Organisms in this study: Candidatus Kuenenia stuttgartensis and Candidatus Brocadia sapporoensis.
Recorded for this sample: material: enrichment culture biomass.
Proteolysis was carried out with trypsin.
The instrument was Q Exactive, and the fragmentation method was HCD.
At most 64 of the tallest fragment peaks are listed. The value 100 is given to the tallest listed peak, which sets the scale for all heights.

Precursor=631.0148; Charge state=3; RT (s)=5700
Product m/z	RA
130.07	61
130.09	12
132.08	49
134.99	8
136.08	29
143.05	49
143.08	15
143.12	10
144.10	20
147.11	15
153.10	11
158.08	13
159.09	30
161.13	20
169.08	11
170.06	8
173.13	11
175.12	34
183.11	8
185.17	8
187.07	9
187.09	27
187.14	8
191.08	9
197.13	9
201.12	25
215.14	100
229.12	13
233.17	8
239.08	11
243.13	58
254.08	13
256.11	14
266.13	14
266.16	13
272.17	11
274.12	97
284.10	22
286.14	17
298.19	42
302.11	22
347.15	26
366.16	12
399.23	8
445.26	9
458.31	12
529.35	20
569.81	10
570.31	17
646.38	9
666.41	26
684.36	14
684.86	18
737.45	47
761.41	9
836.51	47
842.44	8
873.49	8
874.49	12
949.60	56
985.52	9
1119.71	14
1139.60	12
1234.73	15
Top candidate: LEADDLDGIIVAHAGLIR
ID confidence: high, 99%
Formula: C83H139N23O27
Mass error: +0.8 ppm
Explained intensity: 34%
Bond coverage: 10 of 17
Source protein: Porphobilinogen deaminase (HemC, Q1Q7D2)
Organism: Kuenenia stuttgartiensis
Measured neutral mass: 1890.023 Da
Order taken from the database: L1-E2, A3-L6, G8-I9, G15-I17
Fragment ions:
y1	175.12
y4	458.31
y5	529.35
y6	666.41
y7	737.45
y8	836.51
y9	949.60
y11	1119.71
y12	1234.73
b2	243.13
a2	215.14
internal-HAG	266.13
internal-LDG	286.14
internal-LDGI	399.23